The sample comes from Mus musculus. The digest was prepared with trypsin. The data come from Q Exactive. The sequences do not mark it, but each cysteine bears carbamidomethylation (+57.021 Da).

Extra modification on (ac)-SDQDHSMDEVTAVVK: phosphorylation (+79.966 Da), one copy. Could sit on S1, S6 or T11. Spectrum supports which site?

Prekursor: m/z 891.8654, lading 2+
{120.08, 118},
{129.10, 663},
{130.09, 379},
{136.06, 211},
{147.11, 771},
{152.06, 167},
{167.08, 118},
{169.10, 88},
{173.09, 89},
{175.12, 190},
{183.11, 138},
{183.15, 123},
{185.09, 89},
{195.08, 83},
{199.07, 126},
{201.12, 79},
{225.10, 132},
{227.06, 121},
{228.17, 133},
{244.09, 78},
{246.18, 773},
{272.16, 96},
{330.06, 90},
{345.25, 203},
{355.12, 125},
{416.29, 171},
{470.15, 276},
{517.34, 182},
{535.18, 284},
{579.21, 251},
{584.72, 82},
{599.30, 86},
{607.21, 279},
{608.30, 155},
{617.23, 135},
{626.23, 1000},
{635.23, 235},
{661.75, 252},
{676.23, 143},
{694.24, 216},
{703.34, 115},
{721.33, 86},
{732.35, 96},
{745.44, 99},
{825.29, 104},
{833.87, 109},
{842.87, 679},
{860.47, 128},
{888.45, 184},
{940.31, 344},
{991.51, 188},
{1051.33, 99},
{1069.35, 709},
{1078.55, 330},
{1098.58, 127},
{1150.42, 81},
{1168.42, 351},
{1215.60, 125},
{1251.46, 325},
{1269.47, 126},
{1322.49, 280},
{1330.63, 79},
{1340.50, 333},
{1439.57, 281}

Modified at S1: (ac)-S(ph)DQDHSMDEVTAVVK. Judged by y11^2+ at 608.30, y10 at 1078.55 and y11 at 1215.60, the fit is to S1 and not to S6. Putting the modification on S1 matches y5 at 517.34, y9 at 991.51 and y10 at 1078.55; putting it on T11 does not.

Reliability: secure
Assigned peaks: y1 147.11, y2 246.18, y3 345.25, y4 416.29, y5 517.34, y7 745.44, y8 860.47, y9 991.51, y10 1078.55, y11 1215.60, y11^2+ 608.30, y12 1330.63, y1-18 129.10, y1-17 130.09, y2-18 228.17, y11-18^2+ 599.30, y13-17^2+ 721.33, b2-98 227.06, b3-98 355.12, b4-98 470.15, b5-98 607.21, b6-98 694.24, b7-98 825.29, b8-98 940.31, b9-98 1069.35, b9-98^2+ 535.18, b10-98 1168.42, b10-98^2+ 584.72, b11-98 1269.47, b11-98^2+ 635.23, b12-98 1340.50, b13-98 1439.57, parent-98^2+ 842.87, int. TA 173.09, int. VT-18 183.11, int. VT 201.12, int. HS 225.10, int. DQ 244.09, int. VTA 272.16